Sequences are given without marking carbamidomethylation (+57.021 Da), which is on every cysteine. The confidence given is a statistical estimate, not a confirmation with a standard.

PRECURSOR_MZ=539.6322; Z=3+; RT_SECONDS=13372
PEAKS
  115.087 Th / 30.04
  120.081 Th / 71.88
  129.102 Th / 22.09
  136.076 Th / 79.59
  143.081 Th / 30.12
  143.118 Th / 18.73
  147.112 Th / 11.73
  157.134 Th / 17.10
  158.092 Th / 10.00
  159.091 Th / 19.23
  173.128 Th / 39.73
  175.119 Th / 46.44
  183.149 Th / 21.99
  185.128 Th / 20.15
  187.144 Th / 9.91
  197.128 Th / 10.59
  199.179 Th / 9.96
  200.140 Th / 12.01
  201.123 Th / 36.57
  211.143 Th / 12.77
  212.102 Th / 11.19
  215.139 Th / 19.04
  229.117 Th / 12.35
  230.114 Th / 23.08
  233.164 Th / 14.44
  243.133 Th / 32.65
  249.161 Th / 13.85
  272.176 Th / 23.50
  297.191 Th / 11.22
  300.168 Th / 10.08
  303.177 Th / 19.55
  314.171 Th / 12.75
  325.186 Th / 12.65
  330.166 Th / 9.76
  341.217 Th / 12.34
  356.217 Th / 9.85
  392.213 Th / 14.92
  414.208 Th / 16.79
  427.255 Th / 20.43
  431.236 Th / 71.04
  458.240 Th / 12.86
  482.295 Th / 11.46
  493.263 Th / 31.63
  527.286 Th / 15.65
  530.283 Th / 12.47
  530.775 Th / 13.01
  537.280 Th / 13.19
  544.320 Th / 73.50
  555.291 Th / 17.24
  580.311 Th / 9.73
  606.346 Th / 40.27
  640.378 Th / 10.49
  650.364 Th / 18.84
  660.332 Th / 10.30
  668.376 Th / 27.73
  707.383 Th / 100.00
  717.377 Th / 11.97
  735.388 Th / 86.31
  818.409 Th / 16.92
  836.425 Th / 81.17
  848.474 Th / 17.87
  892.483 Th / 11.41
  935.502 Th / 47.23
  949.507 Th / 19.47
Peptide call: WLTGPILEYIQQR
Estimated confidence: 99%
Modifications: none
Monoisotopic mass: 1615.8722 Da
Error: +1.6 ppm
Matched intensity: 50%
Observed mass: 1615.875 Da
Order not fixed by the main ion series: W1-L2, T3-G4
Fragment assignments:
  136.08 imm Y
  158.09 y1-NH3
  159.09 imm W
  175.12 y1
  183.15 internal PI-CO
  187.14 internal LT-CO
  197.13 internal LT-H2O
  211.14 internal PI
  215.14 internal LT
  243.13 internal LE
  272.18 a2
  300.17 b2
  303.18 y2
  356.22 internal ILE
  414.21 y3-NH3
  431.24 y3
  458.24 b4
  537.28 b5-H2O
  544.32 y4
  555.29 b5
  640.38 a6
  650.36 b6-H2O
  668.38 b6
  707.38 y5
  818.41 y6-H2O
  836.43 y6
  949.51 y7

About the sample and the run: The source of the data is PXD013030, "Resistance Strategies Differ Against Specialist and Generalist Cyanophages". enzyme=trypsin. The fragmentation method was HCD, and the measurements were made on Q Exactive.